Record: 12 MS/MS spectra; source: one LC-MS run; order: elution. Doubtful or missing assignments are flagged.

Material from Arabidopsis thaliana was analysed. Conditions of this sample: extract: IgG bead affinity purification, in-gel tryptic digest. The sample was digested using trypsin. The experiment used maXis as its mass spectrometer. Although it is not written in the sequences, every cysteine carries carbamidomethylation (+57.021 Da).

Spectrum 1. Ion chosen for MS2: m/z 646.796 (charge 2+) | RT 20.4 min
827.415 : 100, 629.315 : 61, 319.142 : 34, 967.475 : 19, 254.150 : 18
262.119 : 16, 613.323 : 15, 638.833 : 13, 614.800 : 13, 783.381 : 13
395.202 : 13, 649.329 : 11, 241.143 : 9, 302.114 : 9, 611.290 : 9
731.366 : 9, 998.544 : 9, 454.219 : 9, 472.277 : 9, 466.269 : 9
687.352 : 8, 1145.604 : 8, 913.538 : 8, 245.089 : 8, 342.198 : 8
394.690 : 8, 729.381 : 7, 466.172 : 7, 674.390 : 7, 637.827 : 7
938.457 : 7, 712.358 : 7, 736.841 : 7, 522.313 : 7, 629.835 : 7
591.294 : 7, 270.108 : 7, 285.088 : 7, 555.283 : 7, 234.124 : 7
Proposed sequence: NFGM(ox)PTPHGYR
Conf.: confident
Peak identities:
- a2, 234.124
- b2-NH3, 245.089
- b2, 262.119
- b3-NH3, 302.114
- b3, 319.142
- y3, 395.202
- b4, 466.172
- parent-CH4SO++, 614.800
- y5, 629.315
- y6-H2O, 712.358
- y7, 827.415
- y9-CH4SO, 967.475

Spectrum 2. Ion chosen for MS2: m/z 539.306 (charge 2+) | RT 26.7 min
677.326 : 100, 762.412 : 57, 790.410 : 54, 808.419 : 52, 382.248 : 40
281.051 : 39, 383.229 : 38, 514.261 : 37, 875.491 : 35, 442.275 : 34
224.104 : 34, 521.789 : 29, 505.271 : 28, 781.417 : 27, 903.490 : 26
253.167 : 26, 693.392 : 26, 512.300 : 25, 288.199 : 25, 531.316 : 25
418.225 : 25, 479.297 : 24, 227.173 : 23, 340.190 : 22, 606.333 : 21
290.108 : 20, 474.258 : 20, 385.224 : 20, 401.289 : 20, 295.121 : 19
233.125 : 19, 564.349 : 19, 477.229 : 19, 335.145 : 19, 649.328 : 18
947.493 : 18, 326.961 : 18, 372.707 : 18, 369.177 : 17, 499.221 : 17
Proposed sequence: LRDEYILR
Conf.: confident
Peak identities:
- b2-NH3, 253.167
- y2, 288.199
- b3, 385.224
- y3, 401.289
- y7-NH3++, 474.258
- b4, 514.261
- y4, 564.349
- a5, 649.328
- b5, 677.326
- y5, 693.392
- a6, 762.412
- b6, 790.410
- y6, 808.419
- b7, 903.490
- y7-NH3, 947.493

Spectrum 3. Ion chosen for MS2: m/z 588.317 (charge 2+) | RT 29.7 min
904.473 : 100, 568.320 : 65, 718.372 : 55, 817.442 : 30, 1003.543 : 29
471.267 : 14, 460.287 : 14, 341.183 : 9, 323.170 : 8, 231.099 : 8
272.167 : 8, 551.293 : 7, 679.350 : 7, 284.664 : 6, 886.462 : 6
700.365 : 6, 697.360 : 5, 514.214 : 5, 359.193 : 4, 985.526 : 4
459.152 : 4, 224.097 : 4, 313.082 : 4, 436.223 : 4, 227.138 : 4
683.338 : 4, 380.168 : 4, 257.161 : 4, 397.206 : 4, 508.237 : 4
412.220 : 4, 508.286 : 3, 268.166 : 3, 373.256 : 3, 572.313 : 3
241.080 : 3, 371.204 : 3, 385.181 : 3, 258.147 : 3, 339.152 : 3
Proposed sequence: TAVSVEESVVR
Conf.: confident
Peak identities:
- y2-NH3, 257.161
- int(AVS), 258.147
- b4-H2O, 341.183
- b4, 359.193
- y3, 373.256
- y4, 460.287
- y6-H2O, 700.365
- y6, 718.372
- y7, 817.442
- y8-H2O, 886.462
- y8, 904.473
- y9-H2O, 985.526
- y9, 1003.543

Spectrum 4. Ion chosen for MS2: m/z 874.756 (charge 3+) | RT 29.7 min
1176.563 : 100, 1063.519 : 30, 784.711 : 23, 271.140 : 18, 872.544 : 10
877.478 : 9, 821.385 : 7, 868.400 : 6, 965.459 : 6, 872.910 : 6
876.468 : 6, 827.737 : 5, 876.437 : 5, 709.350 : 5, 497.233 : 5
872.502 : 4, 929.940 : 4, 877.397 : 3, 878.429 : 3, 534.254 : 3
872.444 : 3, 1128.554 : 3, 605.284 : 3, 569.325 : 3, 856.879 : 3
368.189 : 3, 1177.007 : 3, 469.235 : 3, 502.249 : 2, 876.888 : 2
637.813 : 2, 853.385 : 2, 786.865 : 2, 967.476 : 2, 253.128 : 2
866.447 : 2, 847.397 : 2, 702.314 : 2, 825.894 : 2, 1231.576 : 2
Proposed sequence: AAQPEPVAPVENAGEKEGEEETAAAK
Conf.: possible
Peak identities:
- b3-H2O, 253.128
- b3, 271.140
- b4, 368.189
- b5, 497.233
- y23+++, 784.711
- y17-NH3++, 872.910
- y18++, 929.940
- y19++, 965.459
- y21++, 1063.519
- y23++, 1176.563
- y24-H2O++, 1231.576

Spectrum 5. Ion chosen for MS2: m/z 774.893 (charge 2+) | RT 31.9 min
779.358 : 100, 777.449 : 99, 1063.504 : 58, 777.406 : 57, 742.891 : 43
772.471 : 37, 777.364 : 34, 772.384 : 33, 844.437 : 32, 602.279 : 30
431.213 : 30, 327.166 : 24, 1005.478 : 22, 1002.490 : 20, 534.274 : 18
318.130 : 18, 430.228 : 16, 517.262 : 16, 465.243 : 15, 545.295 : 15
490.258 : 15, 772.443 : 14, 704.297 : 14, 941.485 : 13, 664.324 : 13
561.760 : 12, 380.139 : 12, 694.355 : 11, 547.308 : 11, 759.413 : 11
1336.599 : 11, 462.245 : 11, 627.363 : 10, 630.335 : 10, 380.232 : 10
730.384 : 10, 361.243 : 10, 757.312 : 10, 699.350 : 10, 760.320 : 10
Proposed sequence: TTDLISQHVIM(ox)M(ox)K
Conf.: probable
Peak identities:
- b3, 318.130
- b4, 431.213
- parent-CH4SO++, 742.891
- y8-CH4SO, 941.485
- y8, 1005.478

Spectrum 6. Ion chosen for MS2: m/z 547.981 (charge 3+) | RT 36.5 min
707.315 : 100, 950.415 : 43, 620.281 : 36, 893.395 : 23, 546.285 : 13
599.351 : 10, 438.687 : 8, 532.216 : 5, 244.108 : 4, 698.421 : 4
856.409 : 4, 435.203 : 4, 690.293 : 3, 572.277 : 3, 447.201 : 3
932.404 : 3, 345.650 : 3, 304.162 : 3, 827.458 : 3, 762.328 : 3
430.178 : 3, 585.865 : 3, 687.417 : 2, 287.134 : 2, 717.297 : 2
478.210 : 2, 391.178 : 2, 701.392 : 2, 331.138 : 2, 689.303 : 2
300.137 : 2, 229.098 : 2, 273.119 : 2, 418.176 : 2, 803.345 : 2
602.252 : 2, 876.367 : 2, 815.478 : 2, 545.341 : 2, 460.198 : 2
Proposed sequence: RILTDVEQTQALVR
Conf.: probable
Peak identities:
- b5, 599.351
- y6, 687.417
- b6, 698.421
- y7, 815.478
- b7, 827.458

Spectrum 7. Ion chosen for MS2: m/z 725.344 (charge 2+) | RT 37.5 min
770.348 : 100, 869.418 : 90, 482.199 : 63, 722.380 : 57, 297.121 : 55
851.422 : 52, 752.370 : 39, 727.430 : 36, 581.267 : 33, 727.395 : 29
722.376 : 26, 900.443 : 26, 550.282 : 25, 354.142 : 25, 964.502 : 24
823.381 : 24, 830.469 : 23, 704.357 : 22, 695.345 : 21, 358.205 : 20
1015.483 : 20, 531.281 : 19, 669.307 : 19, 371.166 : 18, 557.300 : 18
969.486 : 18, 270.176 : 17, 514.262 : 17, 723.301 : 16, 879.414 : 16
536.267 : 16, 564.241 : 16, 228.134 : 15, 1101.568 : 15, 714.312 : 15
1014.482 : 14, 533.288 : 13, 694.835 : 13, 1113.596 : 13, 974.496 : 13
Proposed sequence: (pyro)-QGQGQVVTCSGAFK
Conf.: probable
Peak identities:
- int(QV), 228.134
- b3, 297.121
- b4, 354.142
- int(GQGQ), 371.166
- b5, 482.199
- b6-NH3, 564.241
- b6, 581.267
- y6, 669.307
- y7, 770.348
- y8, 869.418

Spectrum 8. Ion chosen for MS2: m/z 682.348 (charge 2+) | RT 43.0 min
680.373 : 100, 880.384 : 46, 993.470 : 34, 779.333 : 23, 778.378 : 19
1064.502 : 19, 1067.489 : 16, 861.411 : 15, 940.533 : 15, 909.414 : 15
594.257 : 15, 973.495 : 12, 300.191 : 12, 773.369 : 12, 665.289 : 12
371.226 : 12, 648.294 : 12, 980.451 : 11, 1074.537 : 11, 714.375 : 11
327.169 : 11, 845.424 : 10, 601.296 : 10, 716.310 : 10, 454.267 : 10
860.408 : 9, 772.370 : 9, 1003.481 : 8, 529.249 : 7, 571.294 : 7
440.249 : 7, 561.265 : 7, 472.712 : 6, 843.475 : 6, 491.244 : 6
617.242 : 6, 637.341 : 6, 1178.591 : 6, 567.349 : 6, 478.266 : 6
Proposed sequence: VSIASTLCDGAAAK
Conf.: possible
Peak identities:
- b3, 300.191
- b4, 371.226
- b5-H2O, 440.249
- y10, 993.470
- y11, 1064.502

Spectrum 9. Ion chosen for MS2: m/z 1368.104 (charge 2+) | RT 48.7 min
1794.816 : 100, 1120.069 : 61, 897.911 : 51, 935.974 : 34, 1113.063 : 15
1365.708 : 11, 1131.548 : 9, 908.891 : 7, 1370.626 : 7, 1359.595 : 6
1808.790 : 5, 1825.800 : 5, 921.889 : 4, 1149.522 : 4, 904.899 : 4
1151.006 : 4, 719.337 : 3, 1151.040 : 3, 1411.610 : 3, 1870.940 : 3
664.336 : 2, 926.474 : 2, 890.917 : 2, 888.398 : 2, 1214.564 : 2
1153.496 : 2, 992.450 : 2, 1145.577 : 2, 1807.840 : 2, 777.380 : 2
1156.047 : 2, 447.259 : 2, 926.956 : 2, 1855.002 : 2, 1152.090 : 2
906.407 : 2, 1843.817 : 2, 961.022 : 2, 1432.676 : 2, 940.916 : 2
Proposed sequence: TNTETETSETLQGSTYSWMENPTK
Conf.: possible
Peak identities:
- y6, 719.337
- y7-NH3, 888.398
- y8, 992.450
- parent-NH3++, 1359.595

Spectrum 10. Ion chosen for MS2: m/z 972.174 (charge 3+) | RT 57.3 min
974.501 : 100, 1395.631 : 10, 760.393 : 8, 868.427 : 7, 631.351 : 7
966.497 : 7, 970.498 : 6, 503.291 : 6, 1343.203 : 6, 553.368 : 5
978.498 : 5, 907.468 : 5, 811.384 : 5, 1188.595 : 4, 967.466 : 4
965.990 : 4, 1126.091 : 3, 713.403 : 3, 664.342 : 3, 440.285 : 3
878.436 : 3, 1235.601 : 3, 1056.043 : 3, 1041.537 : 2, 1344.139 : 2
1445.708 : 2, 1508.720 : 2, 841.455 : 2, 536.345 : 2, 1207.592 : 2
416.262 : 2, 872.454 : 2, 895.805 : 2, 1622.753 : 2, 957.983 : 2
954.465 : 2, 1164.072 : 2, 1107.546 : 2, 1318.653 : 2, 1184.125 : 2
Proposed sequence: ELHGKANQAPLDIKDVPNDEVIPM(ox)VR
Conf.: possible
Peak identities:
- y5, 631.351
- y6-NH3, 713.403
- y7-H2O, 841.455
- b8, 878.436
- parent-NH3+++, 966.497
- y8, 974.501

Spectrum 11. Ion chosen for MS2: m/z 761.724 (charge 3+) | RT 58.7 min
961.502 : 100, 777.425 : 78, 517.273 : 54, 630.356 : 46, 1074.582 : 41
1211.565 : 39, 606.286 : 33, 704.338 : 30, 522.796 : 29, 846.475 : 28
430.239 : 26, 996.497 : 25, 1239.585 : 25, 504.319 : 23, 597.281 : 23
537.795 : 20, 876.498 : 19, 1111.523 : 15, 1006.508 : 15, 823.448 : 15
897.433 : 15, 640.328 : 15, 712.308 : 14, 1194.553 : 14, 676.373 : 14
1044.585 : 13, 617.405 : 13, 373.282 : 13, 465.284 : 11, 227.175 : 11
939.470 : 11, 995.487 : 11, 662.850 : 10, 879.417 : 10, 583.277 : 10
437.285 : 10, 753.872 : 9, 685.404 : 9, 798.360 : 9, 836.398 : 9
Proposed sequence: LGQTPDDAVVDAGPAVFISPTGR
Conf.: probable
Peak identities:
- y4, 430.239
- y5, 517.273
- y10++, 522.796
- y6, 630.356
- y7, 777.425
- b8, 798.360
- y8, 876.498
- b9-H2O, 879.417
- b9, 897.433
- b10, 996.497
- y10, 1044.585
- b11, 1111.523
- b13, 1239.585

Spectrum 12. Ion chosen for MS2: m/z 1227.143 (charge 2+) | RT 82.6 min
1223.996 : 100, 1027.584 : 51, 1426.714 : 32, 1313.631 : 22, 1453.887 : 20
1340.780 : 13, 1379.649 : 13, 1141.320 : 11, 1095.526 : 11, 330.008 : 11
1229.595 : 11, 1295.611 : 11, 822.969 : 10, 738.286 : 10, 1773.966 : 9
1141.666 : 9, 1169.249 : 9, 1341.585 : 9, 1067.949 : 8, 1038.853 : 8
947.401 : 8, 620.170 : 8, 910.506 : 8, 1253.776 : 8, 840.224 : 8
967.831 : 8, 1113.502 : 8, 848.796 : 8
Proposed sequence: EYTSSLDGFLSLLPLQQSVDLK
Conf.: possible
Peak identities:
- y9, 1027.584
- b10, 1113.502
- b12-H2O, 1295.611
- b12, 1313.631
- y12, 1340.780
- b13, 1426.714
- y13, 1453.887